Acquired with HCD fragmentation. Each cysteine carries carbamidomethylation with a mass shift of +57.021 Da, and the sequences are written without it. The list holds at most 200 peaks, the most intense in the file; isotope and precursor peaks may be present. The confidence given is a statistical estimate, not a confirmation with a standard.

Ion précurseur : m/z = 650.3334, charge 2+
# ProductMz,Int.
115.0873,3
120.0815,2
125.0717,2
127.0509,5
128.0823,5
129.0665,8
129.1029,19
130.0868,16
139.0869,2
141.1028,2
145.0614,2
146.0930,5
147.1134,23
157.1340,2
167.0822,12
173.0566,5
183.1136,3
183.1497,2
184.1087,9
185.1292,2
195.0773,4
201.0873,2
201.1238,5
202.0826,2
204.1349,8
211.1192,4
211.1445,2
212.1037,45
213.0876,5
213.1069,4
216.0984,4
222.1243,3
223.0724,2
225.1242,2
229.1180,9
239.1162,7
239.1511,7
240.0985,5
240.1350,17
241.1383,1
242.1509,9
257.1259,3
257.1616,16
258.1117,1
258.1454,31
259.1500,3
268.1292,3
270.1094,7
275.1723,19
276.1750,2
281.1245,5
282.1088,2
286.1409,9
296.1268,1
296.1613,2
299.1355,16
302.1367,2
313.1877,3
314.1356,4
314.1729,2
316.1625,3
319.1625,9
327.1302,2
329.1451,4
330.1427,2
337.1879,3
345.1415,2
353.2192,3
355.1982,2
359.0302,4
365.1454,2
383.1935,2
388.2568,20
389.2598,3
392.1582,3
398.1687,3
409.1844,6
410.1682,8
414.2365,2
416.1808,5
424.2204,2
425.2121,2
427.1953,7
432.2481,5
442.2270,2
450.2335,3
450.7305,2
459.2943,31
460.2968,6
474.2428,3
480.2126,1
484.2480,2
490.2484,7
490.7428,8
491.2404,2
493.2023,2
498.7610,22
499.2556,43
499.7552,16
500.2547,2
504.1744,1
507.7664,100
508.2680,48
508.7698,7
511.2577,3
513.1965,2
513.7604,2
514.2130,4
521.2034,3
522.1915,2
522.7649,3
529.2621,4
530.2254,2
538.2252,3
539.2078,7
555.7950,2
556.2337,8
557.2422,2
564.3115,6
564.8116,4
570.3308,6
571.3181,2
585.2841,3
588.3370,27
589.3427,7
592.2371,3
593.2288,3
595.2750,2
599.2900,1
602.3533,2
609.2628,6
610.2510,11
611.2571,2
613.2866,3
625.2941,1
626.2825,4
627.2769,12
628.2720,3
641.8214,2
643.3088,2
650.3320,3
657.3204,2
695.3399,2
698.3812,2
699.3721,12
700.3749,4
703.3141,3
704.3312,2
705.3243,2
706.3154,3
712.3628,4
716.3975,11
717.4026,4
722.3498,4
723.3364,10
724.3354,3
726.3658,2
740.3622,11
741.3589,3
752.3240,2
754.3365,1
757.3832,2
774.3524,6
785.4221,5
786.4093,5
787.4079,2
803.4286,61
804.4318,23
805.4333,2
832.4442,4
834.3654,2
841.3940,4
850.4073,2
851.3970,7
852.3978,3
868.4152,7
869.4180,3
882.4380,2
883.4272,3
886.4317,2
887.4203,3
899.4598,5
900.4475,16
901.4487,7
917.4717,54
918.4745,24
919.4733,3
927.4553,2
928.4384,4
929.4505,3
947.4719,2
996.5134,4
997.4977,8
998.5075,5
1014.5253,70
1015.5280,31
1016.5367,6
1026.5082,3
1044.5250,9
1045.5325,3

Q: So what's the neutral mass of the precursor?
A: 1298.652 Da, from (m/z − 1.00728) × 2.

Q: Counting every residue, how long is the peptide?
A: 12 residues in total.

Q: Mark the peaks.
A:
147.1134	y1 +K
275.1723	y2 +Q
388.2568	y3 +L
459.2943	y4 +A
588.3370	y5 +E
716.3975	y6 +Q
803.4286	y7 +S
917.4717	y8 +N
1014.5253	y9 +P
507.7664	y9++
564.3115	y10++ +L
173.0566	b2 +GD
286.1409	b3 +L
383.1935	b4 +P
129.1029	y1-H2O
130.0868	y1-NH3
257.1616	y2-H2O
570.3308	y5-H2O
698.3812	y6-H2O
699.3721	y6-NH3
785.4221	y7-H2O
786.4093	y7-NH3
899.4598	y8-H2O
900.4475	y8-NH3
450.2335	y8-H2O++
996.5134	y9-H2O
997.4977	y9-NH3
498.7610	y9-H2O++
499.2556	y9-NH3++
555.7950	y10-NH3++
268.1292	b3-H2O
480.2126	b5-NH3
145.0614	a2
258.1454	a3
355.1982	a4
641.8214	p-NH3++
650.3320	p++
157.1340	int. AL-CO
183.1497	int. LP-CO
184.1087	int. PN-CO
185.1292	int. AL
201.0873	int. EA
201.1238	int. DL-CO
202.0826	int. NS
211.1445	int. LP
212.1037	int. PN
216.0984	int. SQ
229.1180	int. DL
240.0985	int. QE-H2O
242.1509	int. LQ
258.1117	int. QE
281.1245	int. PNS-H2O
296.1613	int. EAL-H2O
299.1355	int. PNS
313.1877	int. ALQ
314.1729	int. EAL
327.1302	int. SQE-H2O
329.1451	int. QEA
330.1427	int. NSQ
345.1415	int. SQE
416.1808	int. SQEA
427.1953	int. PNSQ
627.2769	int. PNSQEA
213.1069	int. PN 13C
259.1500	a3 13C
276.1750	y2 13C
389.2598	y3 13C
460.2968	y4 13C
499.7552	y9-NH3++ 13C
500.2547	y9-NH3++ 13C2
508.2680	y9++ 13C
508.7698	y9++ 13C2
564.8116	y10++ 13C
589.3427	y5 13C
700.3749	y6-NH3 13C
717.4026	y6 13C
787.4079	y7-NH3 13C
804.4318	y7 13C
805.4333	y7 13C2
901.4487	y8-NH3 13C
918.4745	y8 13C
919.4733	y8 13C2
998.5075	y9-NH3 13C
1015.5280	y9 13C
1016.5367	y9 13C2

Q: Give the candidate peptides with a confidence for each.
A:
1. GDLPNSQEALQK (confidence 0.99)

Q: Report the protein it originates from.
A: Putative hydrolase DDAH2 (DDAH2, O95865), residues 240 to 251.

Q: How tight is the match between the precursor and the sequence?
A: The theoretical value, m/z 650.3306, yields a relative error of +4.3 ppm.

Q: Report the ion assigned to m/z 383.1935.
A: The peak at m/z 383.1935 is b4: the first 4 residues (GDLP), charge 1+.

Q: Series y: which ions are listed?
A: y1, y2, y3, y4, y5, y6, y7, y8, y9 and y10.